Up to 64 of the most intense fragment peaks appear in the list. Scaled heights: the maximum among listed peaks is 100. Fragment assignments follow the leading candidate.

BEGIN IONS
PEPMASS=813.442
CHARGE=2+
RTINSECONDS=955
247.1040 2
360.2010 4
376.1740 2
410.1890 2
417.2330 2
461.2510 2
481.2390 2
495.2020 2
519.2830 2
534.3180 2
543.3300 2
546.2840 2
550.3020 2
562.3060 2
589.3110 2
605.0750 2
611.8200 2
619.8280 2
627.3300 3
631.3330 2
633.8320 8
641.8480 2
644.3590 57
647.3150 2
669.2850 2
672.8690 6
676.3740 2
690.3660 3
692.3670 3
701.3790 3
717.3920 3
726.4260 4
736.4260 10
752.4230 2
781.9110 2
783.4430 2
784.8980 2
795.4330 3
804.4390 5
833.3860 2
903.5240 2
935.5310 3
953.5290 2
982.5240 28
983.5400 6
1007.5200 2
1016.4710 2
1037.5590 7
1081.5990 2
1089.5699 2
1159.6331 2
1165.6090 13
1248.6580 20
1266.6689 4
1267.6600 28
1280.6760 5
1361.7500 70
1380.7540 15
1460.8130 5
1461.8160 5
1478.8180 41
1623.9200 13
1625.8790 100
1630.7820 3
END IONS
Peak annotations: 519.2830 is b10(2+); 546.2840 is b11-NH3(2+); 589.3110 is y6; 627.3300 is b6-NH3; 633.8320 is b13(2+); 644.3590 is b6; 717.3920 is y7; 795.4330 is b8-NH3; 804.4390 is prec-H2O(2+); 982.5240 is y10; 1037.5590 is b10; 1081.5990 is y11; 1165.6090 is b12; 1248.6580 is b13-H2O; 1266.6689 is b13; 1361.7500 is b14-H2O; 1460.8130 is b15-H2O; 1461.8160 is b15-NH3; 1478.8180 is b15; 1625.8790 is prec
Peptide candidates:
1. KTSVEVPAPQAGTIVE | probable
PTMs: none
Formula: C71H120N18O25
Monoisotopic mass: 1624.8672 Da
Intensity explained: 70%
Source protein: Dihydrolipoyllysine-residue succinyltransferase component of 2-oxoglutarate dehydrogenase complex, mitochondrial (dlst-1, O45148)
Position in protein: 103-118
Neutral mass: 1624.869 Da
Termini: one end was not made by the enzyme

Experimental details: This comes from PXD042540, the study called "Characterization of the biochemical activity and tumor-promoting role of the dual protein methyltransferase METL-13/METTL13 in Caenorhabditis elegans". The sample was obtained from Caenorhabditis elegans. Proteolytic enzyme: Glu-C.